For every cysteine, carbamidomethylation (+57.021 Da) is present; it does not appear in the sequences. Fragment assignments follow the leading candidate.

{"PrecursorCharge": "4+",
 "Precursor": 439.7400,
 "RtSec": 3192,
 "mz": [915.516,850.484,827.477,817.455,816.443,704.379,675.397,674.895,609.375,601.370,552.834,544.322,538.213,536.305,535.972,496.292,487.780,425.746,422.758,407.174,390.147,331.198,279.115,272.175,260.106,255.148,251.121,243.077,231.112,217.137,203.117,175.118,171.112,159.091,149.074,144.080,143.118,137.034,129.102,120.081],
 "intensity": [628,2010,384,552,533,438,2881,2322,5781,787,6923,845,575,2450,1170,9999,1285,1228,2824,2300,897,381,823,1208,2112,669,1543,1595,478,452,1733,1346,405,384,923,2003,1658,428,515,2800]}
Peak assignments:
* 175.118 = y(1)
* 601.370 = y(5)
* 422.758 = y(7)(2+)
* 496.292 = y(8)(2+)
* 331.198 = y(8)(3+)
* 552.834 = y(9)(2+)
* 609.375 = y(10)(2+)
* 674.895 = y(11)(2+)
* 260.106 = b(2)
* 407.174 = b(3)
* 538.213 = b(4)
* 827.477 = y(7)-NH3
* 487.780 = y(8)-NH3(2+)
* 544.322 = y(9)-NH3(2+)
* 243.077 = b(2)-NH3
* 390.147 = b(3)-NH3
* 251.121 = int FM-CO
* 279.115 = int FM
* 120.081 = immonium F
* 675.397 = y(11)(2+) 13C
Suggested sequence: MQFMLLFSRQGKLR isolated at M+1
Estimated probability: 90%
Elemental formula: C79H131N23O18S2; Theoretical neutral mass: 1753.9484 Da; Backbone bonds with an ion: 8 of 13; Precursor neutral mass: 1754.931 Da (M+1 peak); Order taken from the database: M1-Q2, S8-R9, Q10-L13

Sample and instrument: Taxon: Homo sapiens. Enzymatic digestion was performed using trypsin. Note that fragmentation was by HCD.